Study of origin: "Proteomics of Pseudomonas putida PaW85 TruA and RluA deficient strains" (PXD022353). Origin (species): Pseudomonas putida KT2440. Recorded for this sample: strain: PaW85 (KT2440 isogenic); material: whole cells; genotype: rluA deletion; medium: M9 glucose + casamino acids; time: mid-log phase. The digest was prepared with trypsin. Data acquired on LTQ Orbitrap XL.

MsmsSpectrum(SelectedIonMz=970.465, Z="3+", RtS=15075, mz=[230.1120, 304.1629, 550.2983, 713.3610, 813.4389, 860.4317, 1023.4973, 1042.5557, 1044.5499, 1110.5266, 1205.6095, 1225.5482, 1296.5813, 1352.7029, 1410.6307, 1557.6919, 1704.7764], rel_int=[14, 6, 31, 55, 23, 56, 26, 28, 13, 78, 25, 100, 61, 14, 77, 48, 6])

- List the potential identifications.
  VKAGADSAITQYFFNADSYFYFVER
Conf.: 99%

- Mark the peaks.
  internal-TQ 230.1120
y2 304.1629
y4 550.2983
y5 713.3610
b9 813.4389
y6 860.4317
y7 1023.4973
b11 1042.5557
y8 1110.5266
b12 1205.6095
y9 1225.5482
y10 1296.5813
b13 1352.7029
y11 1410.6307
y12 1557.6919
y13 1704.7764

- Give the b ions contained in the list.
  b9, b11, b12 and b13.

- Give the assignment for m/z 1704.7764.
  That's y13 at m/z 1704.7764, in other words the last 13 residues (FFNADSYFYFVER), charge 1+.

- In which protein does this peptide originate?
  Methylenetetrahydrofolate reductase (metF, Q88D51), residues 174 to 198.